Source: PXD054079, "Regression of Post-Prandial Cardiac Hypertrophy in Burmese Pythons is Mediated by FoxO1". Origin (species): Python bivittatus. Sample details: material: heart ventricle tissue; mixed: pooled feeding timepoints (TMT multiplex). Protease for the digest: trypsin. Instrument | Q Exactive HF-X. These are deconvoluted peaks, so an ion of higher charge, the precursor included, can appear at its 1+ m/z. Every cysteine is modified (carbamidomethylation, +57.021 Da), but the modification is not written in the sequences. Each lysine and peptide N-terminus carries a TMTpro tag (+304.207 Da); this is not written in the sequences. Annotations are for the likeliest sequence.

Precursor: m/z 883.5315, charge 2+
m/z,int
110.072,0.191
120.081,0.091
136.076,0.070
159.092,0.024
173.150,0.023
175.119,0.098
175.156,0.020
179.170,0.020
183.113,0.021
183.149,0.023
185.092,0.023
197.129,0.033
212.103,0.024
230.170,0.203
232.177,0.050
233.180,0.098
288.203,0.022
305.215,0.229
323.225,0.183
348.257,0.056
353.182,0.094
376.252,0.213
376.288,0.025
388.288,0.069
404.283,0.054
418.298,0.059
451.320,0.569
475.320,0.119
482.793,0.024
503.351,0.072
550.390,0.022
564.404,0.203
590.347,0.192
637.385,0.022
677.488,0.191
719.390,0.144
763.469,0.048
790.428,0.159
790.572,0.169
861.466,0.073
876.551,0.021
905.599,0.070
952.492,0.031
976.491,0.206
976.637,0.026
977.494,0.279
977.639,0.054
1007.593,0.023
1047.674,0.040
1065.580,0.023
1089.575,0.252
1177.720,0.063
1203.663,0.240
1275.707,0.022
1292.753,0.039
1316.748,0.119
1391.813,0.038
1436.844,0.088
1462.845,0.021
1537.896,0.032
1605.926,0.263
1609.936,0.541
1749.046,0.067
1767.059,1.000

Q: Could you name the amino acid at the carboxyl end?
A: The residue is lysine (K).

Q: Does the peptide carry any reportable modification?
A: No, none.

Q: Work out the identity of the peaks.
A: 451.320 y1 +K; 564.404 y2 +L; 677.488 y3 +L; 790.572 y4 +I; 905.599 y5 +D; 976.637 y6 +A; 1047.674 y7 +A; 376.252 b1 +A; 475.320 b2 +V; 590.347 b3 +D; 719.390 b4 +E; 790.428 b5 +A; 861.466 b6 +A; 976.491 b7 +D; 1089.575 b8 +I; 348.257 a1; 305.215 intact tag

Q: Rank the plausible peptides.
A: AVDEAADILLK [0.99]

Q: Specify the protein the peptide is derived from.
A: MICOS complex subunit MIC60 (IMMT, A0A9F2RAL8), residues 291 to 301.

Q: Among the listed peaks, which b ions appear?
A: b1, b2, b3, b4, b5, b6, b7 and b8.

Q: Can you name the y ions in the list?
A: y1, y2, y3, y4, y5, y6 and y7.

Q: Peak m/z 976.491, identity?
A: It is b7 at m/z 976.491: the first 7 residues (AVDEAAD), charge 1+.